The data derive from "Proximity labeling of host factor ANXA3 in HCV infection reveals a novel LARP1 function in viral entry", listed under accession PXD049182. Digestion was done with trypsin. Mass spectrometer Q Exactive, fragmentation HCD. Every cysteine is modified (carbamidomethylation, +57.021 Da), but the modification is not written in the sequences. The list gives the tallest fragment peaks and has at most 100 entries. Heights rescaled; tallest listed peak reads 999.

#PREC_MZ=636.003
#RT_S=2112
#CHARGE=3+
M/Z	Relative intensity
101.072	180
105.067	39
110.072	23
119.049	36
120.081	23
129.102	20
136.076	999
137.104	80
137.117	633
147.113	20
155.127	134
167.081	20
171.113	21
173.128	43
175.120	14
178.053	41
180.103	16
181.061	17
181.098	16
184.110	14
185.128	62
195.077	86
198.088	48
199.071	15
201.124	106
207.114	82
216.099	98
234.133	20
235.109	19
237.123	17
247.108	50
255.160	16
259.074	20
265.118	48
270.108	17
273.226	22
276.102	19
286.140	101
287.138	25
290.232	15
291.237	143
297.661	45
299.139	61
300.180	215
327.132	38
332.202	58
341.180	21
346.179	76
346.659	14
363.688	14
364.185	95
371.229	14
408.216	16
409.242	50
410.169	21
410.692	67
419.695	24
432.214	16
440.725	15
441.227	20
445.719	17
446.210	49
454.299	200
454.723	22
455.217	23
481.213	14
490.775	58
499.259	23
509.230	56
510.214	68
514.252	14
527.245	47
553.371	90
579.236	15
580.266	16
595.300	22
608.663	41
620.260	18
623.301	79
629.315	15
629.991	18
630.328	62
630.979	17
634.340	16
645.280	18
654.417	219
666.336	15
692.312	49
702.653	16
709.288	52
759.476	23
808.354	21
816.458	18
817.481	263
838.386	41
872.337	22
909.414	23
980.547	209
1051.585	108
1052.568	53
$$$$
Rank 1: QM[Oxidation]K[Label:13C(6)15N(2)]DISQAYYTVYK[Label:13C(6)15N(2)]K[Label:13C(6)15N(2)]
Confidence in the match: 99%
Monoisotopic mass: 1904.9768 Da; Bond coverage: 11 of 14; Protein: Annexin A3 (ANXA3, P12429); Observed mass: 1904.987 Da; Order not shown by the fragments: Q1-M2, K3-D4, I5-S6
Interpreted peaks: 155.127 [y1 +K[Label:13C(6)15N(2)]] | 291.237 [y2 +K[Label:13C(6)15N(2)]] | 454.299 [y3 +Y] | 553.371 [y4 +V] | 654.417 [y5 +T] | 817.481 [y6 +Y] | 409.242 [y6(2+)] | 980.547 [y7 +Y] | 490.775 [y7(2+)] | 1051.585 [y8 +A] | 276.102 [b2 +QM[Oxidation]] | 527.245 [b4 +K[Label:13C(6)15N(2)]D] | 364.185 [b6(2+) +IS] | 137.117 [y1-H2O] | 273.226 [y2-H2O] | 259.074 [b2-NH3] | 509.230 [b4-H2O] | 510.214 [b4-NH3] | 623.301 [b5-NH3] | 838.386 [b7-NH3] | 419.695 [b7-NH3(2+)] | 909.414 [b8-NH3] | 454.723 [b8-H2O(2+)] | 455.217 [b8-NH3(2+)] | 101.072 [a1] | 629.991 [precursor-H2O(3+)] | 630.328 [precursor-NH3(3+)] | 173.128 [int. IS-CO] | 198.088 [int. SQ-H2O] | 201.124 [int. IS] | 207.114 [int. AY-CO] | 216.099 [int. SQ] | 235.109 [int. AY] | 237.123 [int. YT-CO] | 247.108 [int. YT-H2O] | 265.118 [int. YT] | 299.139 [int. YY-CO] | 300.180 [int. YK[Label:13C(6)15N(2)]] | 327.132 [int. YY] | 136.076 [immonium Y]